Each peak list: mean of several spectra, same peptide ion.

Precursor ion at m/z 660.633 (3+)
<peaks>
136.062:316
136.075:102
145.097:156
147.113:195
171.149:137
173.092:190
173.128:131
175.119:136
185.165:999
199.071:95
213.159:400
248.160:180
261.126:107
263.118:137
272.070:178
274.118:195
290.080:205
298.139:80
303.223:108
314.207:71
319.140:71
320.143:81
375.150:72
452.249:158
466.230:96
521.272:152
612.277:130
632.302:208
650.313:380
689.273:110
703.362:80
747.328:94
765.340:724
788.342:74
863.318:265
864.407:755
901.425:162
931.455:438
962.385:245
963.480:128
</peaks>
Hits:
1. VITASDSSGTVVDES(ph)GFTK: 98%
Modifications: phosphorylation on S15
Formula: C80H131N20O36P
Bond coverage: 7 of 18
Order not fixed by the main ion series: V1-I2, A4-V11, D13-S15, G16-F17
What each peak is: 147.113: y1, 248.160: y2, 452.249: y4, 863.318: y7, 962.385: y8, 213.159: b2, 314.207: b3, 521.272: y5-H3PO4, 650.313: y6-H3PO4, 765.340: y7-H3PO4, 864.407: y8-H3PO4, 963.480: y9-H3PO4, 901.425: b10-H2O, 185.165: a2, 145.097: internal-TA-CO, 173.092: internal-TA, 375.150: internal-TASD

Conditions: The specimen is from Escherichia coli. Ion dissociation was performed by HCD.